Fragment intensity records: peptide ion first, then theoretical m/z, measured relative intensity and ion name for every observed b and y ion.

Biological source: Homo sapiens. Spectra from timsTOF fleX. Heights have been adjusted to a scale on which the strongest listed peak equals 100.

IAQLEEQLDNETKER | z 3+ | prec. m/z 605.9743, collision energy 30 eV
752.368 20 = y12++ / 816.397 30 = y13++ / 851.916 100 = y14++ /
891.417 12 = y7 / 1004.501 48 = y8 / 1132.559 30 = y9

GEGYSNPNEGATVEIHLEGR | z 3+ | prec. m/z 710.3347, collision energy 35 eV
705.284 100 = b7 / 818.408 44 = y15++ / 819.327 31 = b8 /
853.453 12 = y7 / 861.924 14 = y16++ / 971.966 95 = y18++ /
1053.569 15 = y9 / 1076.428 40 = b11

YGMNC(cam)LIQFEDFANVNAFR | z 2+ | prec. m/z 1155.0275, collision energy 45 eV
852.374 23 = b7 / 938.484 100 = y8 / 980.433 50 = b8 /
1053.511 50 = y9 / 1127.501 50 = b9 / 1182.554 27 = y10